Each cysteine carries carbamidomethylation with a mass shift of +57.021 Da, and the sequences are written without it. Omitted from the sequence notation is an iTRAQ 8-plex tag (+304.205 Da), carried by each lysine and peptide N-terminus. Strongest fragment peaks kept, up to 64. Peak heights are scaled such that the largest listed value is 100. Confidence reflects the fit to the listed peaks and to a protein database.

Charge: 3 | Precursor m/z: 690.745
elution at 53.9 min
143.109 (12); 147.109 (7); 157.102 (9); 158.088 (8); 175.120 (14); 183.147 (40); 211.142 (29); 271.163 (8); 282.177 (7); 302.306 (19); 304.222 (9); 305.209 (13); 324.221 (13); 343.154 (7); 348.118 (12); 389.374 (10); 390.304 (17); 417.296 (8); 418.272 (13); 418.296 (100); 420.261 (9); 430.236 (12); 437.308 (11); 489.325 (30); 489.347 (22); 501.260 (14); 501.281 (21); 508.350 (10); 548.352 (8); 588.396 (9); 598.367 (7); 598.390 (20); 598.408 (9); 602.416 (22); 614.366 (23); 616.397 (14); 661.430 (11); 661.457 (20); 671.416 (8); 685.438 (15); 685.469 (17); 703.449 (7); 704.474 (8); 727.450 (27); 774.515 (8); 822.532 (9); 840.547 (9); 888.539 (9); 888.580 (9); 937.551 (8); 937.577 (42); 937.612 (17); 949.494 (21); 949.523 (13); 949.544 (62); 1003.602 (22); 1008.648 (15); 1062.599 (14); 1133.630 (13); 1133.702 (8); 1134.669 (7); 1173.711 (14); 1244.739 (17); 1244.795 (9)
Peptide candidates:
* LPTPIAGLDNIILFLR (secure)
Molecular formula: C91[13C]7H164N23[15N]O24; Calculated monoisotopic mass: 2069.2556 Da; Intensity explained: 27%; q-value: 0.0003; Protein's organism: Felis catus
Peaks accounted for:
- y1, 175.12
- y4, 548.35
- y5, 661.43
- y6, 774.52
- y7, 888.58
- y8, 1003.60
- y10, 1173.71
- y11, 1244.74
- b1, 418.30
- b3, 616.40
- y11-NH3²⁺, 614.37
- b3-H2O, 598.39
- a1, 390.30
- a3, 588.40

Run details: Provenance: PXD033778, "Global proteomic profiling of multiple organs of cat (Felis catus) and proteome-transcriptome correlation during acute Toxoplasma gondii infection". Biological source: Felis catus. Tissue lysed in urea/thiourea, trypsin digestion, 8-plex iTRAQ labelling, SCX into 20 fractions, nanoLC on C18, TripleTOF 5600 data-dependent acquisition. The sample: time: 7 days post-infection. Protease for the digest: trypsin. Instrument for these spectra: TripleTOF 5600.